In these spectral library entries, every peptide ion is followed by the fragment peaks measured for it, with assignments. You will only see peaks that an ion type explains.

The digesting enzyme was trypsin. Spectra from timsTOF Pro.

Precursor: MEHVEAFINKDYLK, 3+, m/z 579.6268
  (279.096, 118) int DY
  (348.166, 148) int EHV-H2O
  (349.150, 83) b6 2+
  (358.173, 223) int NKD
  (366.174, 187) int EHV
  (380.137, 177) b3-H2O
  (398.148, 821) b3
  (407.189, 75) int KDY
  (423.260, 271) y3
  (437.213, 405) int HVEA
  (447.223, 71) int VEAF
  (469.222, 206) a4
  (471.253, 142) int INKD
  (497.216, 359) b4
  (521.235, 160) int NKDY
  (538.287, 279) y4
  (598.261, 411) a5
  (626.259, 854) b5
  (666.380, 332) y5
  (669.302, 289) a6
  (679.292, 109) b6-H2O
  (697.295, 999) b6
  (763.398, 301) y6-NH3
  (780.423, 635) y6
  (816.366, 201) a7
  (844.366, 448) b7
  (893.502, 195) y7
Probability: 99%

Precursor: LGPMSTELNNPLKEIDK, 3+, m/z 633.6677
  (262.137, 275) y2
  (318.129, 328) int STE
  (470.263, 225) y8-NH3 2+
  (486.259, 225) y4-H2O
  (504.267, 278) y4
  (546.220, 159) int PMSTE
  (576.964, 771) y15 3+
  (648.354, 212) y11-NH3 2+
  (656.857, 261) y11 2+
  (696.388, 301) int PLKEID
  (698.375, 159) b13 2+
  (750.896, 979) y13 2+
  (816.414, 698) y14 2+
  (842.499, 731) y7
  (956.535, 284) y8
  (1070.580, 437) y9
  (1183.648, 195) y10
  (1785.898, 999) y16
Probability: 99%